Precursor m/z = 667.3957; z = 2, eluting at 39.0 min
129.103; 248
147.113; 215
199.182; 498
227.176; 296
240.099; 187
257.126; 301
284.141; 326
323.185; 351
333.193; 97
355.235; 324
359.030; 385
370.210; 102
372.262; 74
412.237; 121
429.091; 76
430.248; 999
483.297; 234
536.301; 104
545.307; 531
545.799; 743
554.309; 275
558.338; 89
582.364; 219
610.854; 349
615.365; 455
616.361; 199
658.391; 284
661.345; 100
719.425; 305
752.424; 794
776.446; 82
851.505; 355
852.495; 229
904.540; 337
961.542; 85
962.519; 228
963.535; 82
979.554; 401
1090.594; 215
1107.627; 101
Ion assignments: y3 = 430.248 | y6 = 752.424 | y9-NH3^2+ = 545.799 | a2 = 199.182 | y5 = 615.365 | y8 = 979.554 | int HGK = 323.185 | y10^2+ = 610.854 | b8 = 904.540 | int PW = 284.141 | b3 = 355.235 | b6 = 719.425 | int QQ = 257.126 | b2 = 227.176 | prec-H2O^2+ = 658.391 | y9^2+ = 554.309 | y1-H2O = 129.103 | b4 = 483.297 | y8-NH3 = 962.519 | b5 = 582.364 | y1 = 147.113 | y9-NH3 = 1090.594 | y3-H2O = 412.237 | int LQQ = 370.210 | y2 = 333.193 | y4 = 558.338 | b7 = 776.446
Putative IDs: {"LLQQVHGKPWK": 0.99}
Mods: none | Elemental formula: C63H100N18O14 | Backbone bonds with an ion: 10 of 10 | From protein: tRNA wybutosine-synthesizing protein 2 homolog (TRMT12, Q53H54) | Position in protein: 406-416 | Protein's organism: Homo sapiens | Stretches of unproven order: none

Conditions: The sample was sourced from Homo sapiens. For these spectra the fragmentation method was HCD.